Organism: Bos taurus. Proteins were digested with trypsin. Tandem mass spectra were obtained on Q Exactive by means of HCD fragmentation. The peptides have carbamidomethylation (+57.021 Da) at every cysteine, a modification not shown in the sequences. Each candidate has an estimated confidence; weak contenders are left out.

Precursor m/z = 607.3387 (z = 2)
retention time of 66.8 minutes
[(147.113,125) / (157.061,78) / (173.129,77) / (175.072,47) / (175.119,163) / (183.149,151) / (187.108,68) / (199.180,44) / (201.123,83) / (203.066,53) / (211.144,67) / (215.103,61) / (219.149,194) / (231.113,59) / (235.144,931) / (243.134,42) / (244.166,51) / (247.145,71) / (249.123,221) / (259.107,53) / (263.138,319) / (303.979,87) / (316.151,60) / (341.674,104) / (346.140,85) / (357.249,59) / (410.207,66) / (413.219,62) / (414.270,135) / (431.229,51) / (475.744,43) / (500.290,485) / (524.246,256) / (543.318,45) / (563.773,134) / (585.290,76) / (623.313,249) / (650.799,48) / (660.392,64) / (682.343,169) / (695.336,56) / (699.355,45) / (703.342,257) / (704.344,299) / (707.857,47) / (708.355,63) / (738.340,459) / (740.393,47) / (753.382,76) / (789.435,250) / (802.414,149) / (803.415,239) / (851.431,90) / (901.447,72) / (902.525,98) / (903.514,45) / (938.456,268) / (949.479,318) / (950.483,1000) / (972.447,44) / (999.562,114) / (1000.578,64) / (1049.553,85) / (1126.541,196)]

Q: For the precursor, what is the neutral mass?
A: Taking the proton mass 1.00728 off the m/z and then multiplying by 2 gives 1212.663 Da.

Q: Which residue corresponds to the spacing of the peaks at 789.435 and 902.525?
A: Peak-to-peak difference 113.090; matches leucine or isoleucine (L/I), residue mass 113.084.

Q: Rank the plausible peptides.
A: VDPLETELAVK (prob. 99%)

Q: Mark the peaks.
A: y1 = 147.113, y6 = 660.392, y7 = 789.435, y8 = 902.525, y9(2+) = 500.290, b2 = 215.103, b9-H2O = 950.483, b10-H2O = 1049.553, a2 = 187.108
Likely co-fragmented peptide: EFSIDVGYER, 2+, precursor 607.79. Ions: y1 = 175.119, y4 = 524.246, y5 = 623.313, y6 = 738.340, y7 = 851.431, y8 = 938.456